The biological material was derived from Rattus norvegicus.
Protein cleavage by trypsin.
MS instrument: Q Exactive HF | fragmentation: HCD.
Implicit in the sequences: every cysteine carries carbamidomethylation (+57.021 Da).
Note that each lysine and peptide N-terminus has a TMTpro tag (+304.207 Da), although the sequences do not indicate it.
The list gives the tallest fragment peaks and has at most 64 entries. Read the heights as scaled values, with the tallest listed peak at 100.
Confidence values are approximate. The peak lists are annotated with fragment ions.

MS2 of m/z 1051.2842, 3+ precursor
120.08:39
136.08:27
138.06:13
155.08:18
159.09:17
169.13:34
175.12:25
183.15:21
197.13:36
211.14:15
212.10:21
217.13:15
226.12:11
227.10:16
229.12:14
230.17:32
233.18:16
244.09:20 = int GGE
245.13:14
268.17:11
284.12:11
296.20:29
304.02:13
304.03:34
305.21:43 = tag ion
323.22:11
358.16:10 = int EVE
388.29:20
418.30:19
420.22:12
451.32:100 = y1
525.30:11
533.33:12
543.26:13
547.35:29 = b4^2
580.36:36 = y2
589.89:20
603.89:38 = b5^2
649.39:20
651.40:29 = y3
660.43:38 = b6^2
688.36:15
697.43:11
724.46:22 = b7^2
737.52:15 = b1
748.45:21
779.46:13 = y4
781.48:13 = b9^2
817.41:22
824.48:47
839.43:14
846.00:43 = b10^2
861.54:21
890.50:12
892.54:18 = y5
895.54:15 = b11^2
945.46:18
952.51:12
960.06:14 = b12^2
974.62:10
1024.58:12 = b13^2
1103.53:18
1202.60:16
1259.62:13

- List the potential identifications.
  KLENLLQGGEVEEVILQAEK (secure, 99%)

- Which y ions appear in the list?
  y1, y2, y3, y4 and y5.

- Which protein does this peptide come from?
  NADH dehydrogenase [ubiquinone] 1 alpha subcomplex subunit 5 (Ndufa5, Q63362), residues 67 to 86; it is shared, with other genes numbering 1.

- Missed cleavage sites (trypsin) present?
  n = 1; after K1.